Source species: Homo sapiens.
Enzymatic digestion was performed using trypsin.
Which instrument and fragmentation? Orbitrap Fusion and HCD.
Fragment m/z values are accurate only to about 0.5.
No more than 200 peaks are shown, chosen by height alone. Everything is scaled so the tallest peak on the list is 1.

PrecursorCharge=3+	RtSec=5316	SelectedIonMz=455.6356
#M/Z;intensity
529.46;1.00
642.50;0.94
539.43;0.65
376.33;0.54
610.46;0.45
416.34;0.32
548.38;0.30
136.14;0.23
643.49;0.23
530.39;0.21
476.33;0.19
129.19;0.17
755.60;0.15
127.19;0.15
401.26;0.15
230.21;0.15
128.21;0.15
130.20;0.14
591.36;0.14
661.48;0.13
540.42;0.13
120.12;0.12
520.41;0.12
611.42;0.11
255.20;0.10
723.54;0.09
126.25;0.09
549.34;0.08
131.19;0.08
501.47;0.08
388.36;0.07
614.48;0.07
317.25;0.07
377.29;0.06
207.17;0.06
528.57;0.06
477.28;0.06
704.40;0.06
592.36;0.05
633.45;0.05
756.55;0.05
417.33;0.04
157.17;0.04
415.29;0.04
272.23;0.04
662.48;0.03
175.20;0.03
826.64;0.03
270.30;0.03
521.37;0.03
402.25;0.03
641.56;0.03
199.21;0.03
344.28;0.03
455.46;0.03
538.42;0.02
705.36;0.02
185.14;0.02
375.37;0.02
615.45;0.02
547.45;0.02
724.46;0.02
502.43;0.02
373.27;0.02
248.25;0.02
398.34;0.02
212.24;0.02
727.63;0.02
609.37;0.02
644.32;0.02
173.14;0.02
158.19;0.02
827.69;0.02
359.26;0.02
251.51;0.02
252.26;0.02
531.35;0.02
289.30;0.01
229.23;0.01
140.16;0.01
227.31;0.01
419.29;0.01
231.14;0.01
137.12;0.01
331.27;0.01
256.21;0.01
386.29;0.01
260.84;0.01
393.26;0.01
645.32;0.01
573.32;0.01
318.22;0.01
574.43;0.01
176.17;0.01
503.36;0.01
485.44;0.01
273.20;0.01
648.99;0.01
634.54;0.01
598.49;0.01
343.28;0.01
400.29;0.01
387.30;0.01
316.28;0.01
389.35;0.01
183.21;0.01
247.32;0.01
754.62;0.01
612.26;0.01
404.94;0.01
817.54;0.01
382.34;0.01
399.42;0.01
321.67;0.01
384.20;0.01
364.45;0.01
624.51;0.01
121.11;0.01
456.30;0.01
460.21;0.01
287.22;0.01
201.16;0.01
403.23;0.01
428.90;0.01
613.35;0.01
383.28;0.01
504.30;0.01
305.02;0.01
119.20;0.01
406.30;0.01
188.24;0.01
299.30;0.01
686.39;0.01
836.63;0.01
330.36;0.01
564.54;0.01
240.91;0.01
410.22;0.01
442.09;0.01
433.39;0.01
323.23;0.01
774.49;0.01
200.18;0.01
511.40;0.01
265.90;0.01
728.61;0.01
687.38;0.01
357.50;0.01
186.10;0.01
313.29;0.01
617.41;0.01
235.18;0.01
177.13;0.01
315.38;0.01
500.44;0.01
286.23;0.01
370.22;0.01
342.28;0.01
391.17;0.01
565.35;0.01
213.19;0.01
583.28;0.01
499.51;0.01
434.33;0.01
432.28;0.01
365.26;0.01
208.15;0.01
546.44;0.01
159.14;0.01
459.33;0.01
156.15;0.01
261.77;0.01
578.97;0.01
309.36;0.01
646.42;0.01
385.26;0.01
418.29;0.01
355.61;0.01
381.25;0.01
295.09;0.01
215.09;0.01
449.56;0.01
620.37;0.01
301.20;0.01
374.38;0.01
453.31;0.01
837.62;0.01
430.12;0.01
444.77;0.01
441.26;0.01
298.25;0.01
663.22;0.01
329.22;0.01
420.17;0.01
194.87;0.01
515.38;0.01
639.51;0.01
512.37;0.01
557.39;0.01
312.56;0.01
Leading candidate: (tmt)-SVLLLAYK(tmt) [99%]
Mods: a TMT 6/10/11-plex tag on the N-terminus and a TMT 6/10/11-plex tag on K8
Elemental formula: C60[13C]8H115N11[15N]2O15
Calculated monoisotopic mass: 1363.8845 Da
Mass error: +0.4 ppm
Explained intensity: 57%
Precursor neutral mass: 1363.885 Da
Peak identities: 136.14 imm(Y) | 270.30 y2++ | 317.25 b1 | 376.33 y1 | 377.29 y1 iso1 | 388.36 a2 | 416.34 b2 | 417.33 b2 iso1 | 501.47 a3 | 529.46 b3 | 530.39 b3 iso1 | 539.43 y2 | 540.42 y2 iso1 | 610.46 y3 | 611.42 y3 iso1 | 642.50 b4 | 643.49 b4 iso1 | 723.54 y4 | 724.46 y4 iso1 | 755.60 b5 | 756.55 b5 iso1 | 826.64 b6 | 827.69 b6 iso1